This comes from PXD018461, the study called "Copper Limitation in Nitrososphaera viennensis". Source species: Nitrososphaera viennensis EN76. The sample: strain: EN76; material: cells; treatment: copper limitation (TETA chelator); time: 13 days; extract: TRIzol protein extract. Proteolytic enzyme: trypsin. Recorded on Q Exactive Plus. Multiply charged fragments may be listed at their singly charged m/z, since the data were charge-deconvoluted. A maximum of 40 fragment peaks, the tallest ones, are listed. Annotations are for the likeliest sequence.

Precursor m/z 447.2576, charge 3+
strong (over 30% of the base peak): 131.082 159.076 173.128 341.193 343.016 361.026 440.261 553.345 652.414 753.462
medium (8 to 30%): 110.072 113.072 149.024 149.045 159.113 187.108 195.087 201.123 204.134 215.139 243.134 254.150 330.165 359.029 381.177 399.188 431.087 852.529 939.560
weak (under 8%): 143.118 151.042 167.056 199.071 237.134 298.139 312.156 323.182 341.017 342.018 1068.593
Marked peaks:
204.13 → y2
341.19 → y3
440.26 → y4
553.35 → y5
652.41 → y6
753.46 → y7
852.53 → y8
939.56 → y9
159.08 → b2
187.11 → y2-NH3
323.18 → y3-H2O
254.15 → b3-H2O
131.08 → a2
173.13 → internal-SL-CO
195.09 → internal-HG
201.12 → internal-SL
215.14 → internal-LE-CO
237.13 → internal-VH
243.13 → internal-LE
312.16 → internal-SLE-H2O
330.17 → internal-SLE
110.07 → imm H
Peptide matches: {"ASLESVTVIVHGK": "secure"}
Modifications: none; Molecular formula: C59H102N16O19; Theoretical neutral mass: 1338.7507 Da; Matched intensity: 63%; Bond coverage: 9 of 12; Protein: Uncharacterized protein (NVIE_014250, A0A060HK41); Protein's organism: Nitrososphaera viennensis; Order not shown by the fragments: A1-S2, L3-E4, G12-K13